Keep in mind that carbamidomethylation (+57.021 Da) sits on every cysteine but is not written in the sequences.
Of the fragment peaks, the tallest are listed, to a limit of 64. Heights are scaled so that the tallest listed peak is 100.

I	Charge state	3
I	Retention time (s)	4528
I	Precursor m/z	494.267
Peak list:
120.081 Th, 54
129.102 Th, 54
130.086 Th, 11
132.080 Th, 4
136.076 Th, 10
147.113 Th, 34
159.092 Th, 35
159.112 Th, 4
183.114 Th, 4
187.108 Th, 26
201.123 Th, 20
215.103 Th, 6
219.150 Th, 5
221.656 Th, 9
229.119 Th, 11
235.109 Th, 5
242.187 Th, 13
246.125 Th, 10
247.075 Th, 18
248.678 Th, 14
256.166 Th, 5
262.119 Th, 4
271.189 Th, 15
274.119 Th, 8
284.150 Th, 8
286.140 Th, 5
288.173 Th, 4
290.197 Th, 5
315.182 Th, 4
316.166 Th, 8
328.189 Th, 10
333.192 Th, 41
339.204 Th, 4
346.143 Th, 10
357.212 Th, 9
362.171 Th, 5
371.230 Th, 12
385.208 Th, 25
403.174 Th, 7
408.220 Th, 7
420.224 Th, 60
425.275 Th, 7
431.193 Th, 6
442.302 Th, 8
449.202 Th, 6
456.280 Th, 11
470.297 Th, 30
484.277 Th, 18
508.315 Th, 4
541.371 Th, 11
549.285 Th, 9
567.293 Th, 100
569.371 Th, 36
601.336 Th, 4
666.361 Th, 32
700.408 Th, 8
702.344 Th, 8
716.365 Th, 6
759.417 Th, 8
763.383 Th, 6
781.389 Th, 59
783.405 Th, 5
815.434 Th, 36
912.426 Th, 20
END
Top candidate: LKEVVMDVFSWK, 0.99
Mods: none
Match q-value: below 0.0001
Taxon: Dicentrarchus labrax
Residues whose order the peaks leave open: L1-K2
Assigned peaks:
m/z 147.113: y1+
m/z 333.192: y2+
m/z 420.224: y3+
m/z 567.293: y4+
m/z 284.150: y4++
m/z 666.361: y5+
m/z 781.389: y6+
m/z 912.426: y7+
m/z 242.187: b2+
m/z 371.230: b3+
m/z 470.297: b4+
m/z 569.371: b5+
m/z 700.408: b6+
m/z 815.434: b7+
m/z 408.220: b7++
m/z 129.102: y1-H2O+
m/z 130.086: y1-NH3+
m/z 315.182: y2-H2O+
m/z 316.166: y2-NH3+
m/z 549.285: y4-H2O+
m/z 763.383: y6-H2O+
m/z 442.302: a4+
m/z 541.371: a5+
m/z 187.108: int DV-CO
m/z 201.123: int EV-CO
m/z 215.103: int DV
m/z 229.119: int EV
m/z 235.109: int FS
m/z 246.125: int SW-CO
m/z 247.075: int MD
m/z 274.119: int SW
m/z 328.189: int EVV
m/z 339.204: int KEV-H2O
m/z 346.143: int VMD
m/z 357.212: int KEV
m/z 362.171: int DVF
m/z 449.202: int DVFS
m/z 456.280: int KEVV
m/z 120.081: imm F
m/z 159.092: imm W

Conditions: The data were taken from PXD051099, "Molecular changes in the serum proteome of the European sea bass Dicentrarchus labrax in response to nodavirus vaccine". Biological source: Dicentrarchus labrax. The sample: material: blood serum. The proteins were cleaved with trypsin. Instrument for these spectra: Orbitrap Exploris 480.